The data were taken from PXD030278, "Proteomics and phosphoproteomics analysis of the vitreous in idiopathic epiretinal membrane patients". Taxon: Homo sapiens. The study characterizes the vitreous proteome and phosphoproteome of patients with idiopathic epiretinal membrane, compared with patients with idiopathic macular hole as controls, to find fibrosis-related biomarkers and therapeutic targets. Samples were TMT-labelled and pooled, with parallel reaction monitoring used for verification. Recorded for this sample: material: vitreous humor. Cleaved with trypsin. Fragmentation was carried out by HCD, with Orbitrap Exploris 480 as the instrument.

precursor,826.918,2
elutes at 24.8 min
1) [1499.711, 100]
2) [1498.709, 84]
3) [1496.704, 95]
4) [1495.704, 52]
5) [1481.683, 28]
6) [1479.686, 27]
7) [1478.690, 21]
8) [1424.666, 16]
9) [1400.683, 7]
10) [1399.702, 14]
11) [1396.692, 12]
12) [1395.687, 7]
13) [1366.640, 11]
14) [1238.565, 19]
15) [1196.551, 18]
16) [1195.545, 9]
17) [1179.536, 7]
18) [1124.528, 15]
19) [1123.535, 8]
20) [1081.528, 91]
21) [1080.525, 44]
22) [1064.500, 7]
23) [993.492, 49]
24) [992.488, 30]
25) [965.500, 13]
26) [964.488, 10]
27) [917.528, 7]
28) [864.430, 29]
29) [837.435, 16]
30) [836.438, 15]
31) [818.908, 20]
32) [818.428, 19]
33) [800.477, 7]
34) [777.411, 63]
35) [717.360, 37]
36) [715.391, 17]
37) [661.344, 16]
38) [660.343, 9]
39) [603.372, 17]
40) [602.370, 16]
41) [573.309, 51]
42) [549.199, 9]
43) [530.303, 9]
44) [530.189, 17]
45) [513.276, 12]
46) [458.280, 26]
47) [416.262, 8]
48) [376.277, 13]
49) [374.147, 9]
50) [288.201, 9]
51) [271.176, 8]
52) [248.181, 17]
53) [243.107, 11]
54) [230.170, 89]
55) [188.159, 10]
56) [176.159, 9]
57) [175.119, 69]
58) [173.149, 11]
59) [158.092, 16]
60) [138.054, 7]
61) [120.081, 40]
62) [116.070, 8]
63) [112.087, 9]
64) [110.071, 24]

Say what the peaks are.
175.119 y1 | 288.201 y2 | 416.262 y3 | 530.303 y4 | 661.344 y5 | 993.492 y8 | 1080.525 y9 | 1195.545 y10 | 458.280 b1 | 573.309 b2 | 660.343 b3 | 717.360 b4 | 864.430 b5 | 992.488 b6 | 1123.535 b7 | 158.092 y1-NH3 | 271.176 y2-NH3 | 513.276 y4-NH3 | 836.438 a5 | 964.488 a6 | 374.147 int(QMN) | 112.087 imm(R-NH3) | 120.081 imm(F) | 230.170 cleaved tag | 837.435 a5 isotope

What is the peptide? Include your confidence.
(tmt)-K(succ)DSGFQMNQLR
Certainty: 0.90
Alternative assignments: none in contention

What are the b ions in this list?
b1, b2, b3, b4, b5, b6 and b7.

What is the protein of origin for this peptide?
Serotransferrin (TF, P02787), residues 122 to 132.